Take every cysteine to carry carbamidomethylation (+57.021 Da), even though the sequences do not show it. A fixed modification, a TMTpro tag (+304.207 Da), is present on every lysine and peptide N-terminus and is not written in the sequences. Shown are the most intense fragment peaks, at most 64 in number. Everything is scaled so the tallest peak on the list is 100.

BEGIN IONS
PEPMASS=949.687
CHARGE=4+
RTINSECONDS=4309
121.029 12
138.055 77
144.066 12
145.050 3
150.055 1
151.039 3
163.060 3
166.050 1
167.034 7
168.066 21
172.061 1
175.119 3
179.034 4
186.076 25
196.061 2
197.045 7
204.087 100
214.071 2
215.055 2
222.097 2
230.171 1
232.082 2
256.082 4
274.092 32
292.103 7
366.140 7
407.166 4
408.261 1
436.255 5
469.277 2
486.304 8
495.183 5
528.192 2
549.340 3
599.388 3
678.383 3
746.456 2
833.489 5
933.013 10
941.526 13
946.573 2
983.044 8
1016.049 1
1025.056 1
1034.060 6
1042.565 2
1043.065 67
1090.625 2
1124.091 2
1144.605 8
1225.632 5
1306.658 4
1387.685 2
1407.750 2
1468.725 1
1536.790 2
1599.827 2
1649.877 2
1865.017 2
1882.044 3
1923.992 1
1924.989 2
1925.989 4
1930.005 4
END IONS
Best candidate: MIEN(+1913.68)GSLSFLPTLR
Conf.: fairly high
Modified residues: an N-glycan of composition HexNAc4Hex5NeuAc1 on N4; Elemental formula: C151[13C]7H260N24[15N]2O77S; Monoisotopic mass: 3794.7125 Da; Matched intensity: 79%; Bond coverage: 10 of 13; From protein: Biglycan (BGN, P21810); Protein positions: 267-280; Taxon: Homo sapiens; Order taken from the database: G5-S6, P11-L13
Fragment matches: ox HexNAc at 204.087, ox HexNAc fragment at 138.055, Y1^2+ at 1043.065, ox NeuAc-H2O at 274.092, ox HexNAc-H2O at 186.076, ox HexNAc-2H2O at 168.066, Y0^2+ at 941.526, ox HexNAc fragment at 144.066, Y2^2+ at 1144.605, y(4) at 486.304, ox NeuAc at 292.103, ox HexHexNAc at 366.140, b(1) at 436.255, y(7) at 833.489, Y3^2+ at 1225.632, Y4^2+ at 1306.658, y(1) at 175.119, Y0 at 1882.044, y(5) at 599.388, b(2) at 549.340, b(3) at 678.383, y(6) at 746.456, ox Hex2HexNAc at 528.192, y(10) at 1090.625, y(4)-NH3 at 469.277, y(8) at 946.573, Y5^2+ at 1387.685, a(1) at 408.261

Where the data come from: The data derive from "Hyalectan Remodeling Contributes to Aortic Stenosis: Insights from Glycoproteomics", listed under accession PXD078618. The sample originates from Homo sapiens. Guanidine HCl extracts of valve leaflets; reduction, alkylation, trypsin/LysC digestion, C18 cleanup, TMTpro 16plex labelling, HILIC-Z glycopeptide enrichment into 16 fractions; nanoLC C18 on Orbitrap Ascend with HCD-alt-EThcD. Sample details: material: aortic valve leaflet; extract: guanidine HCl extract, glycopeptide enriched (HILIC-Z); multiplexed groups: control valve, noncalcified and calcified regions of diseased valve, pooled reference. Enzyme used for proteolysis: trypsin. The fragmentation method was HCD, and the measurements were made on Orbitrap Ascend.